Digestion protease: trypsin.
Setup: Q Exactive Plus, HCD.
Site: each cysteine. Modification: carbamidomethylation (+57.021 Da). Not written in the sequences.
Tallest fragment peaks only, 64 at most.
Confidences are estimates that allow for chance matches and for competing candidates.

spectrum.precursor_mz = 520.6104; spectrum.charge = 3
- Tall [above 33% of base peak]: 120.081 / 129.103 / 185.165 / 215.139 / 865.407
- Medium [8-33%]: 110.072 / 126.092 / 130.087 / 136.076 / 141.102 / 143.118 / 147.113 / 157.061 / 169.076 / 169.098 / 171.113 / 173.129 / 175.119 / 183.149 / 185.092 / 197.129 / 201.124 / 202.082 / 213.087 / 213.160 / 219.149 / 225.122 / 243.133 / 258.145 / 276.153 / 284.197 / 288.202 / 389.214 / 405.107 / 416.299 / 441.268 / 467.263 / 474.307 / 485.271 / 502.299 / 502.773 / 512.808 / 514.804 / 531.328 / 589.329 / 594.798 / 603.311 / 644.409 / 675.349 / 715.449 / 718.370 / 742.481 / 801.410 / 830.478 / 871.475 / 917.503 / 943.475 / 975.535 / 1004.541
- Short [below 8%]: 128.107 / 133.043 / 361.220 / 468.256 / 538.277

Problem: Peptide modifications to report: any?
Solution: Yes. Reportable: oxidation on M8.

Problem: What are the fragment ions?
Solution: 147.113 [y1] | 389.214 [y4] | 502.299 [y5] | 589.329 [y6] | 718.370 [y7] | 865.407 [y8] | 538.277 [y10 2+] | 213.160 [b2] | 284.197 [b3] | 485.271 [b5] | 129.103 [y1-H2O] | 130.087 [y1-NH3] | 201.124 [y2-NH3] | 801.410 [y8-CH4SO] | 467.263 [b5-H2O] | 185.165 [a2] | 258.145 [int SIG]

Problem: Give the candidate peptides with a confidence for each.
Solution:
1. VLASNPIM[+15.9949]ESIGNAK (prob. 0.99)

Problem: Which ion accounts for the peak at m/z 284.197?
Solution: The ion b3 accounts for m/z 284.197: the first 3 residues (VLA), charge 1+.